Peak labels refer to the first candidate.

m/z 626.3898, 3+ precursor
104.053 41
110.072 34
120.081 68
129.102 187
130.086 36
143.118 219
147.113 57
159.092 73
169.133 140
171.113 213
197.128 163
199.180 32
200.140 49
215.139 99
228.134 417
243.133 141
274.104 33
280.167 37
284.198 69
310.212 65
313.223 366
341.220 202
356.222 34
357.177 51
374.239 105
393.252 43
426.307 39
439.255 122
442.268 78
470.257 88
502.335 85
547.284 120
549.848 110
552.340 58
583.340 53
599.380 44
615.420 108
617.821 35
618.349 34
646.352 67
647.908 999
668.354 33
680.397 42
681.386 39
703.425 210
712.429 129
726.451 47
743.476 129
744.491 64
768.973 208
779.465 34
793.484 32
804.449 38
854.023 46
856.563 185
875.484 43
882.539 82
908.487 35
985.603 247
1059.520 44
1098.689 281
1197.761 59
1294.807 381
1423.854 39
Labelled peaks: 147.113: y1 +K, 374.239: y4 +GGL, 502.335: y5 +K, 615.420: y6 +L, 743.476: y7 +Q, 856.563: y8 +I, 985.603: y9 +E, 1098.689: y10 +L, 549.848: y10²⁺, 1197.761: y11 +V, 599.380: y11²⁺, 1294.807: y12 +P, 647.908: y12²⁺, 1423.854: y13 +E, 712.429: y13²⁺, 768.973: y14²⁺ +L, 854.023: y16²⁺ +GI, 882.539: y17²⁺ +G, 171.113: b2 +LG, 228.134: b3 +G, 341.220: b4 +I, 583.340: b6 +LE, 680.397: b7 +P, 779.465: b8 +V, 129.102: y1-H2O, 130.086: y1-NH3, 726.451: y7-NH3, 703.425: y13-H2O²⁺, 143.118: a2, 200.140: a3, 313.223: a4, 169.133: internal PV-CO, 197.128: internal PV, 215.139: internal LE-CO, 243.133: internal LE, 284.198: internal GIL, 310.212: internal PVL, 439.255: internal LEPV, 552.340: internal PVLEI
Ranking:
1) LGGILEPVLEIQLKGGLK [0.50]
2) LGGILEPVLEIQIKGGLK [0.50]
Mass alone cannot separate the I and L versions.
Measured neutral mass: 1876.148 Da

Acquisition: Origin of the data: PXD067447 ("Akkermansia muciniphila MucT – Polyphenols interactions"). Sample origin: Akkermansia muciniphila ATCC BAA-835. The sample: strain: MucT (ATCC BAA-835); material: cells; medium: basal medium; treatment: vehicle control; time: 12 h. Protein cleavage by trypsin. Fragmentation: HCD; instrument: Orbitrap Exploris 480.